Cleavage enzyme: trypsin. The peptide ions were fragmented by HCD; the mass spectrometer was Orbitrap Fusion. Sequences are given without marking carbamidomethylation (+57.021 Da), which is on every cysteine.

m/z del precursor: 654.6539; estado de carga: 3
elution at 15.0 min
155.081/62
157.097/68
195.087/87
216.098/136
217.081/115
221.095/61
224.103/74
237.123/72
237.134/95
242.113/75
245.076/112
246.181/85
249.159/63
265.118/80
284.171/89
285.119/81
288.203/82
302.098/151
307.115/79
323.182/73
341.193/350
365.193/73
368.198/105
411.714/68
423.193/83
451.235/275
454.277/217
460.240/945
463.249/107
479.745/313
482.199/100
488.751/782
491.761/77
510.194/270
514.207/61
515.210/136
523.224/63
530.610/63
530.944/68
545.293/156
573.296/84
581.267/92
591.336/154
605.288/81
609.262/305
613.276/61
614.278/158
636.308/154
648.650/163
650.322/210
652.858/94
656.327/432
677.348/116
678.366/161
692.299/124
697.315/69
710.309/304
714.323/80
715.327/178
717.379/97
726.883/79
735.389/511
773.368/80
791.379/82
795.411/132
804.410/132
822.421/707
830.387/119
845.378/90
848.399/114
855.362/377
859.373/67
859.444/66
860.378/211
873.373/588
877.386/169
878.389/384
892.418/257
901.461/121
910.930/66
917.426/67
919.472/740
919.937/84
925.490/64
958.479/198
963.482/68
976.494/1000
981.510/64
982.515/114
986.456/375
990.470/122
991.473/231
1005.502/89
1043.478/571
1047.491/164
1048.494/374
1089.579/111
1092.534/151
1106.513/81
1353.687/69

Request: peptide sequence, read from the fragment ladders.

The 3+ precursor ion, m/z 654.6539, has neutral mass 1960.940 Da.

y series, C-terminal residue first, counted from water plus a proton (19.018):
y2 284.171: +265.153 = a gap (could be H + K, in either order)
y3 341.193: +57.022 = G
y4 454.277: +113.084 = L/I
y5 591.336: +137.059 = H
y6 678.366: +87.030 = S
y7 735.389: +57.023 = G
y8 822.421: +87.032 = S
y9 919.472: +97.051 = P
y10 976.494: +57.022 = G
y11 1089.579: +113.085 = L/I
y13 1353.687: +264.108 = a gap (could be T + Y, in either order)
From the last y ion to the whole peptide (MH+): 608.26 = residues not identified by this step

Series: b; read from: N-terminus; start: a proton (1.007):
b2 245.076: +244.069 = a gap (could be D + E, or M(+15.99) + P, in either order)
b3 302.098: +57.022 = G
b5 510.194: +208.096 = a gap (could be A + H, in either order)
b6 609.262: +99.068 = V
b7 710.309: +101.047 = T
b8 873.373: +163.064 = Y
b9 986.456: +113.083 = L/I
b10 1043.478: +57.022 = G

Together the steps give (244.069 Da)G(208.096 Da)VTYLGPSGSHLG(265.153 Da), with each open stretch written as its mass. Any L could be I.

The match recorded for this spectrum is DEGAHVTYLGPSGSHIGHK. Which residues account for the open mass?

244.069: DE, 244.070 by calculation
208.096: AH, 208.096 by calculation
265.153: HK, 265.154 by calculation
Calculated mass 1960.939 Da; observed 1960.940 Da.

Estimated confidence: confident, 99%
Peak annotations:
- int(GP), 155.081
- int(GH), 195.087
- a2, 217.081
- int(GPS-H2O), 224.103
- int(TY-CO), 237.123
- int(HV), 237.134
- int(GPS), 242.113
- b2, 245.076
- int(TY), 265.118
- y2, 284.171
- b3, 302.098
- y3-H2O, 323.182
- y3, 341.193
- int(GAHV), 365.193
- y7(2+), 368.198
- y8(2+), 411.714
- y9-H2O(2+), 451.235
- y4, 454.277
- y9(2+), 460.240
- y10-H2O(2+), 479.745
- a5, 482.199
- y10(2+), 488.751
- b5, 510.194
- y11(2+), 545.293
- y17(3+), 573.296
- a6, 581.267
- y5, 591.336
- b6, 609.262
- p-H2O(3+), 648.650
- y13(2+), 677.348
- y6, 678.366
- b7-H2O, 692.299
- b7, 710.309
- y7-H2O, 717.379
- y14(2+), 726.883
- y7, 735.389
- y15(2+), 795.411
- y8-H2O, 804.410
- y8, 822.421
- a8, 845.378
- b8-H2O, 855.362
- y17(2+), 859.444
- b8, 873.373
- y9-H2O, 901.461
- y9, 919.472
- y10-H2O, 958.479
- y10, 976.494
- b9, 986.456
- b10, 1043.478
- y11, 1089.579
- y13, 1353.687